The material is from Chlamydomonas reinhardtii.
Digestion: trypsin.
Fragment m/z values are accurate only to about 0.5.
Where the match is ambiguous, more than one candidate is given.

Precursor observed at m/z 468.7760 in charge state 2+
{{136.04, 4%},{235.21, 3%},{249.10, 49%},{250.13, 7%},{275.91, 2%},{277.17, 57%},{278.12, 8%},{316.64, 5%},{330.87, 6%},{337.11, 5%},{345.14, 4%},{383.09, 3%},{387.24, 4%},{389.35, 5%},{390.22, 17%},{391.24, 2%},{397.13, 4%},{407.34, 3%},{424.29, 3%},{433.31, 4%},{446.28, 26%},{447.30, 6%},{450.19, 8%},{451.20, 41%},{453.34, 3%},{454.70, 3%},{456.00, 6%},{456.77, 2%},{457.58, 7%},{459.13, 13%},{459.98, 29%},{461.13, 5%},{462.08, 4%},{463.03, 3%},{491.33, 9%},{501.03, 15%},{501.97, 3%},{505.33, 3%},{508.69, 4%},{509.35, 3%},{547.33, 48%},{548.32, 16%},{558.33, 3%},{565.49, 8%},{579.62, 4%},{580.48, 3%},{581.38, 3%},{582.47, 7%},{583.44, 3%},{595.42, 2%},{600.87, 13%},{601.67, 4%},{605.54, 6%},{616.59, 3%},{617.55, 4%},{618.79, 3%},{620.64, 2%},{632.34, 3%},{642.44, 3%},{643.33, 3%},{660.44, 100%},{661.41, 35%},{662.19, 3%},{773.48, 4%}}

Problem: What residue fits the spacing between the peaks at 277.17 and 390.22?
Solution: Delta = 113.05; match: leucine or isoleucine (L/I) (residue mass 113.08).

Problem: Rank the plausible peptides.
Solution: YLITGTLR, very strong

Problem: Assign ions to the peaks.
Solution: a2 = 249.10, b2 = 277.17, y3 = 389.35, b3 = 390.22, b3 isotope = 391.24, y4 = 446.28, y4 isotope = 447.30, precursor-H2O(2+) = 459.98, b4 = 491.33, y5 = 547.33, y6-H2O = 642.44, y6 = 660.44, y6 isotope = 661.41, y7 = 773.48

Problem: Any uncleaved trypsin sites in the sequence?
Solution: There are none.

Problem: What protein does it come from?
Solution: Protein CLP1 homolog (CHLRE_03g194800v5, A0A2K3DYJ8), residues 420 to 427.

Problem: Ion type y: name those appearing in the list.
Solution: y3, y4, y5, y6 and y7.

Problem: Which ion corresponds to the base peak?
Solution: At m/z 660.44 the ion is y6, which denotes the last 6 residues (ITGTLR), charge 1+.